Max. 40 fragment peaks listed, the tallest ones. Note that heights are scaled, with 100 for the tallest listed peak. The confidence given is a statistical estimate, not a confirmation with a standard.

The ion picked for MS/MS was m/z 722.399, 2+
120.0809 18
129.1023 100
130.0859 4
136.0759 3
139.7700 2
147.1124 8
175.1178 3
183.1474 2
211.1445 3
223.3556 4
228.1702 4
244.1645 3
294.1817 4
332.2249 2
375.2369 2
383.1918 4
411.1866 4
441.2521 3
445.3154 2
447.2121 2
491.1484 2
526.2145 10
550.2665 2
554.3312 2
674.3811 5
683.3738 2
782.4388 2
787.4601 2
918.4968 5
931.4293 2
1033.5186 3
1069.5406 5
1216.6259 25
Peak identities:
* 147.1124 = y(1)
* 294.1817 = y(2)
* 441.2521 = y(3)
* 554.3312 = y(4)
* 683.3738 = y(5)
* 782.4388 = y(6)
* 1069.5406 = y(9)
* 1216.6259 = y(10)
* 228.1702 = b(2)
* 375.2369 = b(3)
* 129.1023 = y(1)-H2O
* 130.0859 = y(1)-NH3
* 211.1445 = b(2)-NH3
* 120.0809 = imm(F)
Candidate sequences: {"VKFDTAVELFFK": "99%"}
PTMs: none
Calculated mass: 1442.7810 Da
Share of listed intensity explained: 75%
Bonds covered: 8 of 11
Protein match: Transcription factor E (tfe, A0A060HLC0)
Position in protein: 126-137
Protein's organism: Nitrososphaera viennensis
Order not fixed by the main ion series: V1-K2, D4-A6

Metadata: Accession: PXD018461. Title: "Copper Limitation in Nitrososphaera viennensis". Species sampled: Nitrososphaera viennensis EN76. Sample details: strain: EN76; material: cells; treatment: copper limitation (TETA chelator); time: 13 days; extract: TRIzol protein extract. Protease for the digest: trypsin. Spectrometer: Q Exactive Plus. The software merged each recognised isotope cluster into one peak at charge 1.